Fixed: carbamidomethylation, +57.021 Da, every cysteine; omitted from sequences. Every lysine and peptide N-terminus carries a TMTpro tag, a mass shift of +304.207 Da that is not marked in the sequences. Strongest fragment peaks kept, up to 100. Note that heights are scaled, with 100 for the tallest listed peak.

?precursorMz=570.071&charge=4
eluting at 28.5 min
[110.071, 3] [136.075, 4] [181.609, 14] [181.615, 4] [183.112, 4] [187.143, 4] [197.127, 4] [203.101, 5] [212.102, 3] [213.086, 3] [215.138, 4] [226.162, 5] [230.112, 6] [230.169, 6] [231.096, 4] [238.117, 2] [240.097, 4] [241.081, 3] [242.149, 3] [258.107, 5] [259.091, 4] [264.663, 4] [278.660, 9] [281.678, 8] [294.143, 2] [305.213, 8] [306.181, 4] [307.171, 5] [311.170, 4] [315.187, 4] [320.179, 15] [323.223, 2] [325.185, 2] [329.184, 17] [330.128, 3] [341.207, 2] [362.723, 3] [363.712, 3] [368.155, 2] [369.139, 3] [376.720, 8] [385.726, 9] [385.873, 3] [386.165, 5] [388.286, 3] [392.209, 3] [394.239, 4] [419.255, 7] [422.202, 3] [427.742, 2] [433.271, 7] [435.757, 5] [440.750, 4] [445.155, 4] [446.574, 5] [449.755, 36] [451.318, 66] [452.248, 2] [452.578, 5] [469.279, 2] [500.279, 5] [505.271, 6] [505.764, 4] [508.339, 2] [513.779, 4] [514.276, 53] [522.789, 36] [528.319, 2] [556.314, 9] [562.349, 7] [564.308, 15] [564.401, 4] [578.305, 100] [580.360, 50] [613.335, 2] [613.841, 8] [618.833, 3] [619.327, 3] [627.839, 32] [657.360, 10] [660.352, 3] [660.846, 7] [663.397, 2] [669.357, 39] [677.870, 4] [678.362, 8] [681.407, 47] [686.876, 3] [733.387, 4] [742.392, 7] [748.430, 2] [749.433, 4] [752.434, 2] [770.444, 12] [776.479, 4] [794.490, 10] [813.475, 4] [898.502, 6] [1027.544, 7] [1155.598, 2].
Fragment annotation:
m/z 110.07: H immonium
m/z 187.14: int TL-CO
m/z 197.13: int TL-H2O
m/z 203.10: int TE-CO
m/z 212.10: int TQ-H2O
m/z 213.09: int TE-H2O
m/z 215.14: int TL
m/z 226.16: y1^2
m/z 230.11: int TQ
m/z 231.10: int TE
m/z 240.10: int QE-H2O
m/z 242.15: int LQ
m/z 258.11: int QE
m/z 278.66: b2^2
m/z 281.68: y2-H2O^2
m/z 305.21: cleaved tag
m/z 320.18: b3-H2O^2
m/z 329.18: b3^2
m/z 341.21: y3^2
m/z 368.16: int QEQ-H2O
m/z 376.72: b4-H2O^2
m/z 385.73: b4^2
m/z 386.17: int QEQ
m/z 419.26: b1
m/z 440.75: b5-H2O^2
m/z 449.76: b5^2
m/z 451.32: y1
m/z 505.27: b6-H2O^2
m/z 505.76: b6-NH3^2
m/z 514.28: b6^2
m/z 528.32: a2
m/z 556.31: b2
m/z 562.35: y2-H2O
m/z 578.31: b7^2
m/z 580.36: y2
m/z 618.83: b8-H2O^2
m/z 619.33: b8-NH3^2
m/z 627.84: b8^2
m/z 657.36: b3
m/z 663.40: y3-H2O
m/z 669.36: b9-H2O^2
m/z 678.36: b9^2
m/z 681.41: y3
m/z 733.39: b10-H2O^2
m/z 742.39: b10^2
m/z 752.43: b4-H2O
m/z 770.44: b4
m/z 776.48: y4-H2O
m/z 794.49: y4
m/z 898.50: b5
m/z 1027.54: b6
m/z 1155.60: b7
Proposed peptide: NHTLQEQVTQLTEK
Posterior probability: 99%
Runners-up: none
Molecular formula: C86[13C]14H167N23[15N]4O32
Monoisotopic mass: 2276.2622 Da
Cleavages seen: 13 of 13
From protein: Early endosome antigen 1 (EEA1, Q15075)
Taxon: Homo sapiens
Observed mass: 2276.255 Da
Order not fixed by the main ion series: none

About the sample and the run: Species of origin: Homo sapiens. Recorded for this sample: material: Merkel cell carcinoma cells. For digestion, trypsin was used. Recorded with HCD fragmentation (instrument: Orbitrap Eclipse).